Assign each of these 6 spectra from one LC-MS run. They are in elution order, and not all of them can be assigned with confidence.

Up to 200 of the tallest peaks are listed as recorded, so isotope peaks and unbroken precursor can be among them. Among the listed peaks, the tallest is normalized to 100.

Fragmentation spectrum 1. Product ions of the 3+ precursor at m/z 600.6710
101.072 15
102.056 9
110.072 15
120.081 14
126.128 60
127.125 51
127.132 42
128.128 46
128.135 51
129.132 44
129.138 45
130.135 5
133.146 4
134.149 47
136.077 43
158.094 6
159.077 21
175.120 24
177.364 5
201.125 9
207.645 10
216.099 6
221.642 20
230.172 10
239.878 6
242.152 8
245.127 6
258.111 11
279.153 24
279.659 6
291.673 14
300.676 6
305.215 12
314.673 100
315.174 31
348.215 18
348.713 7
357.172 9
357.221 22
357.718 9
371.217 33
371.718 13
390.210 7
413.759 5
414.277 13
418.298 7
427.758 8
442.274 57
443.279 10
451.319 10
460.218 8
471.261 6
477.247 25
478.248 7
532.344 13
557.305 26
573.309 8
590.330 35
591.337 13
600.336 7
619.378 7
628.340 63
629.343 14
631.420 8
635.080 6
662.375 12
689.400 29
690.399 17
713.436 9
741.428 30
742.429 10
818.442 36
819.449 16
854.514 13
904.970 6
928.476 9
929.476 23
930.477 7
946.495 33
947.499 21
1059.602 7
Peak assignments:
102.06 immonium E
120.08 immonium F
158.09 y1-NH3
175.12 y1
201.13 b2
242.15 internal LGA
258.11 internal GAE
414.28 a5
442.27 b5
443.28 b5 isotope
628.34 b7
629.34 b7 isotope
741.43 b8
742.43 b8 isotope
854.51 b9
1059.60 y9
Putative peptide: VTLGAEGIISEFTPLPR [0.50]

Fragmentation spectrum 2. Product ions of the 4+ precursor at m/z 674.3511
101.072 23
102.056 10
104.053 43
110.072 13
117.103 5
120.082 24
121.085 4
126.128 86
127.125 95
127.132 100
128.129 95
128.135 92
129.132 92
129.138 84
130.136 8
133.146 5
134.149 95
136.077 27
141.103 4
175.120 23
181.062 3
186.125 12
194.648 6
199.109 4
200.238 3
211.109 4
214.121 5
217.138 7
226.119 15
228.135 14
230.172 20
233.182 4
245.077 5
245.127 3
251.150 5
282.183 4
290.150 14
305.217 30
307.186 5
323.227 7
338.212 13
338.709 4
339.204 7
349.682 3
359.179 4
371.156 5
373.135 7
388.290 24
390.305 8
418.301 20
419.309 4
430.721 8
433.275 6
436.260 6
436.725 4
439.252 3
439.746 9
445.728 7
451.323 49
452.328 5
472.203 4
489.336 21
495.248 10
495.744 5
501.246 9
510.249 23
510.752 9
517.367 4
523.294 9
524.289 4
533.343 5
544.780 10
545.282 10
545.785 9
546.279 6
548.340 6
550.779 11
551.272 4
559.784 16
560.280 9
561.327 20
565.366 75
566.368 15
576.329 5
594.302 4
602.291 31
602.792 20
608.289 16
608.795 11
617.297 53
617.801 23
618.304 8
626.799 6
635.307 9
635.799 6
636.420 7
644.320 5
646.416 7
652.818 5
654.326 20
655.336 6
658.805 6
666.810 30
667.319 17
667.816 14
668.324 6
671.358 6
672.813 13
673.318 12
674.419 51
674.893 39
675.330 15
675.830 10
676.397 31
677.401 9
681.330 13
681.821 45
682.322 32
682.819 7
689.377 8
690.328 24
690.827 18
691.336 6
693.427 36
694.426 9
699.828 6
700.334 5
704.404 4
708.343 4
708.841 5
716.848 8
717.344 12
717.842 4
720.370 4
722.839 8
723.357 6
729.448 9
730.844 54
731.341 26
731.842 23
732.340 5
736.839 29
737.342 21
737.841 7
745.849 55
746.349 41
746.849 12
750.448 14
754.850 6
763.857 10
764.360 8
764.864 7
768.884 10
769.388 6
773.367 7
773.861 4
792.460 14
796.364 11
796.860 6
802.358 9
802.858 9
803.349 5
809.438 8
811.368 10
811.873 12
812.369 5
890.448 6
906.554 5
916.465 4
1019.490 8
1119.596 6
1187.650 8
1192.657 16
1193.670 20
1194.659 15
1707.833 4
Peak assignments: nothing assigned
Putative peptide: unidentified

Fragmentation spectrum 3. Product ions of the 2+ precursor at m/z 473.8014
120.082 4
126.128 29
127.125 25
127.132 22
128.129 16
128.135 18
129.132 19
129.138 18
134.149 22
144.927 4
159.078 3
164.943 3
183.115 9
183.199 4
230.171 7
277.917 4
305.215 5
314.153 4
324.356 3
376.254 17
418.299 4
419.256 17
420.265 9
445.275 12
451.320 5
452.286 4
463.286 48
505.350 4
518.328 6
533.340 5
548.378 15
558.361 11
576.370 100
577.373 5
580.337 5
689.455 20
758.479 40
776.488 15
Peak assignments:
159.08 b2
376.25 y3
445.28 y4-H2O
463.29 y4
558.36 y5-H2O
576.37 y5
577.37 y5 isotope
689.46 y6
Putative peptide: SAPILSKTK picked at isotope +2 [0.90]
Elemental formula: C42H77N11O13 | Bonds covered: 5 of 8 | Protein match: Ankyrin-3 (Ank3, G5E8K5) | Protein positions: 307-315 | Stretches of unproven order: S1-A2, K7-K9

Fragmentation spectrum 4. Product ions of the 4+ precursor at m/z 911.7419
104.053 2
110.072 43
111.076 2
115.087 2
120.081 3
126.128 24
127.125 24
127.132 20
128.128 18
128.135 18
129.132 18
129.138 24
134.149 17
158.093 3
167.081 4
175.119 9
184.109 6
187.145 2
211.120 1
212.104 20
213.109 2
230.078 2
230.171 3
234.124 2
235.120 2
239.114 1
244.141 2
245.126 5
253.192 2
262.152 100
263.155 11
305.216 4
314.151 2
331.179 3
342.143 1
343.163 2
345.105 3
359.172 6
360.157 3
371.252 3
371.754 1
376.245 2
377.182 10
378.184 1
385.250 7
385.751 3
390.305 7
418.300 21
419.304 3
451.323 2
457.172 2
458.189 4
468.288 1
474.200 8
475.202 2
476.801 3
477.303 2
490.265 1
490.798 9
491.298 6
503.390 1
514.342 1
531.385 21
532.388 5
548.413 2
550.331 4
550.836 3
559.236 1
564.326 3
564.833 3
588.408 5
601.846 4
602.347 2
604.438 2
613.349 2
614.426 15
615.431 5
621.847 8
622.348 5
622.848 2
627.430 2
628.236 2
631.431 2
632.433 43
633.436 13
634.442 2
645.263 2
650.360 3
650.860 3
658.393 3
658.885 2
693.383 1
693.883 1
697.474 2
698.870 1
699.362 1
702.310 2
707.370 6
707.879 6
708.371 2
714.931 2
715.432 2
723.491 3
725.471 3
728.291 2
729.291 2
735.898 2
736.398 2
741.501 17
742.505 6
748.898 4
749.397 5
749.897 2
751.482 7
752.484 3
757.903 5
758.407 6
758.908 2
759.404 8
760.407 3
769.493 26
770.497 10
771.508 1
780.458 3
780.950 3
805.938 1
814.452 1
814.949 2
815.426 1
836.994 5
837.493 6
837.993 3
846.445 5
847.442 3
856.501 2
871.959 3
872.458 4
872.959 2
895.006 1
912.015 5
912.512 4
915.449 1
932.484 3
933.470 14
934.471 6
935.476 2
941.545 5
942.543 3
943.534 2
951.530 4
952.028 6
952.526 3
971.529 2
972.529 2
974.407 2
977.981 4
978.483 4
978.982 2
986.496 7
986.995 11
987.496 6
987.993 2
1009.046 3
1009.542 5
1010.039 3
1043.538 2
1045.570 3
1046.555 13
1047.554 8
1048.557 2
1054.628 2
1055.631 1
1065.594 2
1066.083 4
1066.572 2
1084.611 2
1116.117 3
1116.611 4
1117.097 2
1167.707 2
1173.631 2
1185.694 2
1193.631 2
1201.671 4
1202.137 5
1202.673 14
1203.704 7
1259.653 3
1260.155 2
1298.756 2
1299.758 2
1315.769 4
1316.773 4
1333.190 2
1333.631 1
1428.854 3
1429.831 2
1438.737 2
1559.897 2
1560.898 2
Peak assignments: nothing assigned
Putative peptide: none found

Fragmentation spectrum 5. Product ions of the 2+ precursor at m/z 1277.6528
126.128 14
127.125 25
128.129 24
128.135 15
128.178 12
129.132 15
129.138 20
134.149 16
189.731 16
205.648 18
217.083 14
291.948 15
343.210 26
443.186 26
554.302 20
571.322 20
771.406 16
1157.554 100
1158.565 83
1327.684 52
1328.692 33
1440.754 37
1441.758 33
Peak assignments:
217.08 internal SE
343.21 y3
554.30 y5-NH3
571.32 y5
771.41 y7
1157.55 y11
1158.57 y11 isotope
1327.68 y13
1328.69 y13 isotope
1440.75 y14
1441.76 y14 isotope
Putative peptide: TLSPSEEAQGLLGLPSMAAEVEAPR picked at isotope +1 [0.90]
Elemental formula: C109H181N29O39S | Bonds covered: 6 of 24 | Protein match: 3',5'-cyclic-AMP phosphodiesterase 4A (Pde4a, O89084) | Protein positions: 784-808 | Stretches of unproven order: T1-L11, G13-L14, P15-A18, A19-E20, V21-E22, A23-R25

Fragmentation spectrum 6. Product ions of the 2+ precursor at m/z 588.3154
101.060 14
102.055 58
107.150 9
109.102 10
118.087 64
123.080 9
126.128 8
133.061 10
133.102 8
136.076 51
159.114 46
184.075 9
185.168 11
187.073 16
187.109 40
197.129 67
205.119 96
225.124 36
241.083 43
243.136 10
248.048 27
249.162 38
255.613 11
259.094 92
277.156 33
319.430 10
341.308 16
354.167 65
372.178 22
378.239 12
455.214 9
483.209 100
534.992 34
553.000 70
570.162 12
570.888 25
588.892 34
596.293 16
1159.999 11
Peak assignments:
102.06 immonium E
118.09 y1
136.08 immonium Y
187.11 y2-H2O
197.13 a2
205.12 y2
225.12 b2
241.08 internal EE-H2O
243.14 internal IE
249.16 internal LY-CO
259.09 internal EE
277.16 internal LY
354.17 b3
372.18 internal IEE
455.21 a4
483.21 b4
596.29 b5
Putative peptide: Q[Ammonia-loss]IEELYLVSV [0.70]

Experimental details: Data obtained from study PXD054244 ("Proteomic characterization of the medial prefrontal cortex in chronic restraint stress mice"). The biological material was derived from Mus musculus. Medial prefrontal cortex lysed in SDS buffer with protease inhibitors, reduced with DTT, alkylated with iodoacetamide, acetone precipitated, digested, TMT labelled; LC-MS/MS on Orbitrap Fusion Lumos. Conditions of this sample: material: medial prefrontal cortex. For digestion, trypsin was used. For these measurements the instrument was Orbitrap Fusion Lumos.